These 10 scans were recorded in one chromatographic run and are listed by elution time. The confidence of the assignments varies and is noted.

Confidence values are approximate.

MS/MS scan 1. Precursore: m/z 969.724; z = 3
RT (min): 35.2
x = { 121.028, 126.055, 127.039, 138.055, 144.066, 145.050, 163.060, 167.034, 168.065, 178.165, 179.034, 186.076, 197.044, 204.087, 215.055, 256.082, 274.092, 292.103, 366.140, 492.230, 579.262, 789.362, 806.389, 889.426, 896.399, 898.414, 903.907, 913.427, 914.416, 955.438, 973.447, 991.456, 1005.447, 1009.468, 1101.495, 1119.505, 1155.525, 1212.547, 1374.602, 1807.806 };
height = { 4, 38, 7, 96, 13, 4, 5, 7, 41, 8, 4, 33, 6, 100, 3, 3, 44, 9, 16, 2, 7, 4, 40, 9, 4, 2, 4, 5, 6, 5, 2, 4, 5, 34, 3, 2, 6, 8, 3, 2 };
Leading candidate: N[+2100.7615]ISSEEK
How sure: 90%
Formula: C113H187N15O72; Intensity explained: 76%
Identified fragments:
138.06 oxonium HexNAc fragment
144.07 oxonium HexNAc fragment
168.07 oxonium HexNAc-2H2O
186.08 oxonium HexNAc-H2O
204.09 oxonium HexNAc
274.09 oxonium NeuAc-H2O
292.10 oxonium NeuAc
366.14 oxonium HexHexNAc
492.23 y_4+
579.26 y_5+
806.39 Y0+
1009.47 Y1+
1155.53 Y1+Fuc+
1212.55 Y2+
1374.60 Y3+

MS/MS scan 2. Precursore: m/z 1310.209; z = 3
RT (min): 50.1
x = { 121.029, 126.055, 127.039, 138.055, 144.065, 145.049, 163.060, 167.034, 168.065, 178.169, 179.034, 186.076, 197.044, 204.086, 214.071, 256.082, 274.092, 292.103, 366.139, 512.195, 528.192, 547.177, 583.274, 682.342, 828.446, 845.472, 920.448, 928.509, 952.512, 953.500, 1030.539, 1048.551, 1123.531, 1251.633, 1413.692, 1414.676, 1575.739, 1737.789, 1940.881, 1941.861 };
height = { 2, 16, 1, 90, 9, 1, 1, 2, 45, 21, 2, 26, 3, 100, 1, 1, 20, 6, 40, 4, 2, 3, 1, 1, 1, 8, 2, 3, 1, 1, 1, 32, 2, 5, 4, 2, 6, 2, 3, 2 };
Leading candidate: not identified

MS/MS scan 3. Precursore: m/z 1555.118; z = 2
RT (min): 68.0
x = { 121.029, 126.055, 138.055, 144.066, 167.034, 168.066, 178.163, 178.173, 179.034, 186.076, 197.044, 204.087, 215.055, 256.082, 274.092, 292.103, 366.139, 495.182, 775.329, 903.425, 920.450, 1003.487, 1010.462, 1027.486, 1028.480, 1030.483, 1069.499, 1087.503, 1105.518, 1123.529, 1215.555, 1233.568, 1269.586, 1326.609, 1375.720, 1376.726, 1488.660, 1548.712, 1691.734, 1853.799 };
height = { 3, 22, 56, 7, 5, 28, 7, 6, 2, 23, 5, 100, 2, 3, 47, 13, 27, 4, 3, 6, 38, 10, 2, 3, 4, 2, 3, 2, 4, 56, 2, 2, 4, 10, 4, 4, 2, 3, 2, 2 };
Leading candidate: none found

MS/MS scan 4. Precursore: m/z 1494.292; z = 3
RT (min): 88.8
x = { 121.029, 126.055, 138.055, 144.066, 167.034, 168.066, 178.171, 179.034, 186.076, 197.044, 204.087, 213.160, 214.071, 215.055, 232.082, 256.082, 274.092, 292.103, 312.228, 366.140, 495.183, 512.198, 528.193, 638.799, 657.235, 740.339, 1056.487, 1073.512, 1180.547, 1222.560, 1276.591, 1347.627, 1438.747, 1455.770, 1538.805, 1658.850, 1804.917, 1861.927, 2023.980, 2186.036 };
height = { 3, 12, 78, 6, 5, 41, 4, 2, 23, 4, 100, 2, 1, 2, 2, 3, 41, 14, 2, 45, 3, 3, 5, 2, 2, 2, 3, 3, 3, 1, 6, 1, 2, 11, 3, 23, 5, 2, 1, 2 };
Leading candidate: VLVAPPSEEANTTK plus an N-glycan near 3024 Da; its composition is open, taking the precursor as the M+1 isotope peak
How sure: 90%
Identified fragments:
138.06 oxonium HexNAc fragment
144.07 oxonium HexNAc fragment
168.07 oxonium HexNAc-2H2O
186.08 oxonium HexNAc-H2O
204.09 oxonium HexNAc
213.16 b_2+
274.09 oxonium NeuAc-H2O
292.10 oxonium NeuAc
312.23 b_3+
366.14 oxonium HexHexNAc
512.20 oxonium HexHexNAcFuc
528.19 oxonium Hex2HexNAc
657.24 oxonium HexHexNAcNeuAc
1056.49 y_10-NH3+
1073.51 y_10+
1455.77 Y0+
1658.85 Y1+
1804.92 Y1+Fuc+
1861.93 Y2+
2023.98 Y3+
2186.04 Y4+

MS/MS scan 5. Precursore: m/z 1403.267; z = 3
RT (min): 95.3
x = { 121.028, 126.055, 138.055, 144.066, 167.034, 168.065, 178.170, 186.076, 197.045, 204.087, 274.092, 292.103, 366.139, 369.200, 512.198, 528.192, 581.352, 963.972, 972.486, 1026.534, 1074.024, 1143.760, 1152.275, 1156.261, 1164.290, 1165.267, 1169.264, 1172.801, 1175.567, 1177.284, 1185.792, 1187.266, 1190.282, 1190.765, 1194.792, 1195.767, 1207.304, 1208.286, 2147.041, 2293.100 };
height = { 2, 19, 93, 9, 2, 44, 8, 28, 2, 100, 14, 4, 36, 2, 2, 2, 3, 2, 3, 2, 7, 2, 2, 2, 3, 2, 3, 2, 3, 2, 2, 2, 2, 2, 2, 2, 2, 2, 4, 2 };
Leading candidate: no confident match

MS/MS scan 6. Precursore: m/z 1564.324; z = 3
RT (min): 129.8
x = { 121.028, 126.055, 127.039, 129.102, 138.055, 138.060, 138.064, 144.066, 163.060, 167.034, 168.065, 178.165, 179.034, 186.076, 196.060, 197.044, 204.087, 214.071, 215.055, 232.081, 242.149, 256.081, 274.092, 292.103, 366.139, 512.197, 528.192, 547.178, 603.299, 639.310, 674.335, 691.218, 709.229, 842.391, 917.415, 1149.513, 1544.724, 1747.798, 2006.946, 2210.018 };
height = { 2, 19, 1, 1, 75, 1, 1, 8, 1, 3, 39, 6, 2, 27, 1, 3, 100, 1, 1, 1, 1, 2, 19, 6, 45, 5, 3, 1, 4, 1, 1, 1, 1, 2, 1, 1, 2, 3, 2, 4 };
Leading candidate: AVISMLNETMNEAPEETK plus an N-glycan near 2684 Da; its composition is open
How sure: 90%
Identified fragments:
129.10 y_1-H2O+
138.06 oxonium HexNAc fragment
144.07 oxonium HexNAc fragment
168.07 oxonium HexNAc-2H2O
186.08 oxonium HexNAc-H2O
204.09 oxonium HexNAc
274.09 oxonium NeuAc-H2O
292.10 oxonium NeuAc
366.14 oxonium HexHexNAc
512.20 oxonium HexHexNAcFuc
528.19 oxonium Hex2HexNAc
603.30 y_5+
674.34 y_6+
917.42 y_8+
1149.51 y_10+
2006.95 Y0+
2210.02 Y1+

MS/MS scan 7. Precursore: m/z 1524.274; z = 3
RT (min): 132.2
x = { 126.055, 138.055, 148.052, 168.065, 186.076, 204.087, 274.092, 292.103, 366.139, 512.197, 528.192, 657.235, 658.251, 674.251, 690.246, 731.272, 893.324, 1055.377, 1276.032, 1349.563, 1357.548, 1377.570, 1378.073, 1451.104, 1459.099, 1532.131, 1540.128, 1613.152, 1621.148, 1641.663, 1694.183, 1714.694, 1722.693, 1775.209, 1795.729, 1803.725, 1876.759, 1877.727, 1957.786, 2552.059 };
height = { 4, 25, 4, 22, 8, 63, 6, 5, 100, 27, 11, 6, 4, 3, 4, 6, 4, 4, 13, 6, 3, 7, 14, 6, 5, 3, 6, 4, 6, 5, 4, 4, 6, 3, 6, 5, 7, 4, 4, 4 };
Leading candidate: unknown

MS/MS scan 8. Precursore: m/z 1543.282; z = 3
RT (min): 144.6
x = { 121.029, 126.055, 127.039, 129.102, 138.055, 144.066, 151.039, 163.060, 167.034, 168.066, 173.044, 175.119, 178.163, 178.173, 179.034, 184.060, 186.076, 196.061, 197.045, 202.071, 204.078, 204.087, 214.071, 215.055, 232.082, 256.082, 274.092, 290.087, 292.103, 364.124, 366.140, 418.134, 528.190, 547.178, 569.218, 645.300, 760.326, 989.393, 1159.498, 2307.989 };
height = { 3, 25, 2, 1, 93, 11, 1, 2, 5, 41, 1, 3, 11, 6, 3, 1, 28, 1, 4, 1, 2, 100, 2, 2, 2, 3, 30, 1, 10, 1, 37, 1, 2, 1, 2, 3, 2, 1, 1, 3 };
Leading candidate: none found

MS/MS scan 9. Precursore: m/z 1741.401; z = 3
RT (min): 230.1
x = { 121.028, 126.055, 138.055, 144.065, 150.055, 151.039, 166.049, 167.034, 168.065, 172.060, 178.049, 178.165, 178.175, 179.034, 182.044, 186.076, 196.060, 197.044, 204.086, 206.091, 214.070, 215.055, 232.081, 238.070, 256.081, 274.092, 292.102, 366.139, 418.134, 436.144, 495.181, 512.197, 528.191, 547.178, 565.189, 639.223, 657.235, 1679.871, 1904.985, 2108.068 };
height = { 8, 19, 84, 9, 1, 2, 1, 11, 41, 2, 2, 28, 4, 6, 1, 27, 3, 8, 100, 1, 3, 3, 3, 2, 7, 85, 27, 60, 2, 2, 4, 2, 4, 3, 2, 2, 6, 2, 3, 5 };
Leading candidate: not identified

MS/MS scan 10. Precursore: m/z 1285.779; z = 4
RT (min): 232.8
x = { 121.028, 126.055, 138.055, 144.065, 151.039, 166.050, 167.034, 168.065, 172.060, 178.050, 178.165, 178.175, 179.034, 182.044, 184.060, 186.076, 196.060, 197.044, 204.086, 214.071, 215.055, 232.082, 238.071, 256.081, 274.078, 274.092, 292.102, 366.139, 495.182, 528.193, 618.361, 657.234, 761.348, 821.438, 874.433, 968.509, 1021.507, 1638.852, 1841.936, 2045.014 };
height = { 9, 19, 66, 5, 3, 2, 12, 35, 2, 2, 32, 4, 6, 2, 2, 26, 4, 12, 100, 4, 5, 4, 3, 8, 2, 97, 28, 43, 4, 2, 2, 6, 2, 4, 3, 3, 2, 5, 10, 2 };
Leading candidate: MTQESALIFPFLNK with an N-glycan of about 3501 Da, composition not settled
How sure: 90%
Identified fragments:
138.06 oxonium HexNAc fragment
144.07 oxonium HexNAc fragment
168.07 oxonium HexNAc-2H2O
186.08 oxonium HexNAc-H2O
204.09 oxonium HexNAc
274.09 oxonium NeuAc-H2O
292.10 oxonium NeuAc
366.14 oxonium HexHexNAc
528.19 oxonium Hex2HexNAc
618.36 y_5+
657.23 oxonium HexHexNAcNeuAc
761.35 b_7+
874.43 b_8+
1021.51 b_9+
1638.85 Y0+
1841.94 Y1+
2045.01 Y2+

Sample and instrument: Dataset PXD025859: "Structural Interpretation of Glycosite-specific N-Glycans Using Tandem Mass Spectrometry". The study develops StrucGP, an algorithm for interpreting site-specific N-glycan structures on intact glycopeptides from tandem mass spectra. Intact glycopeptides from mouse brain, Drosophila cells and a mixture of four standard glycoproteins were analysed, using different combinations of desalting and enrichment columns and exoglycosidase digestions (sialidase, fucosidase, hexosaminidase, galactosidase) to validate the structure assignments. Conditions of this sample: organism: Mus musculus; material: brain; treatment: untreated; extract: C18 desalting, MAX then HILIC glycopeptide enrichment. Proteins were cut into peptides with trypsin. Spectra were recorded on Orbitrap Fusion Lumos using HCD fragmentation.